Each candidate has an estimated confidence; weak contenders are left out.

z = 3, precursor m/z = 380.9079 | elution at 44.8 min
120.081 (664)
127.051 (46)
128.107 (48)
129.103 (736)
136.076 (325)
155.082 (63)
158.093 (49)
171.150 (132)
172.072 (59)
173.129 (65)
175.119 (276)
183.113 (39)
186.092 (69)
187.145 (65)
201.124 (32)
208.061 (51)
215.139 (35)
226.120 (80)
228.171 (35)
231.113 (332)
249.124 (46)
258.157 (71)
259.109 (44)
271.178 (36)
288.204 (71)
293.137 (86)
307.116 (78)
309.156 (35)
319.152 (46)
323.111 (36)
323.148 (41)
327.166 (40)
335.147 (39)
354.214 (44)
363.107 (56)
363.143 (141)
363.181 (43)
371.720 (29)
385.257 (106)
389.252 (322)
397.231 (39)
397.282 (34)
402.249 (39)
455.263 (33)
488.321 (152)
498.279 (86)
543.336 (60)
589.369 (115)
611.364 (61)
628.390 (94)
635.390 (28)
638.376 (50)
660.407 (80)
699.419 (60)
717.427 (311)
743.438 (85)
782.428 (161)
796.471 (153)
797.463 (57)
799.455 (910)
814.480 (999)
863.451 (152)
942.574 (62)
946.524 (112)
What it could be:
1. VVKPGATVTLR (prob. 0.99)
Modifications: none
Molecular formula: C51H93N15O14
Calculated mass: 1139.7026 Da
Precursor mass error: -0.7 ppm
Bonds covered: 9 of 10
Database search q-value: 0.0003
Organism: Homo sapiens
Precursor neutral mass: 1139.702 Da
Stretches of unproven order: none
Labelled peaks:
y8: 814.480
y3: 389.252
y7: 717.427
y1: 175.119
y8-H2O: 796.471
y4: 488.321
a2: 171.150
y5: 589.369
y6: 660.407
PGA internal: 226.120
y2: 288.204
y9: 942.574
y7-H2O: 699.419
y1-NH3: 158.093
KPGA internal: 354.214
PGAT internal: 327.166
y2-NH3: 271.178
b7-H2O: 635.390

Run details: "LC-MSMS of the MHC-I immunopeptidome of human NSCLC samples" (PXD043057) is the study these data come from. organism=Homo sapiens. The peptides were not produced by a protease digestion step. The instrument used was orbitrap.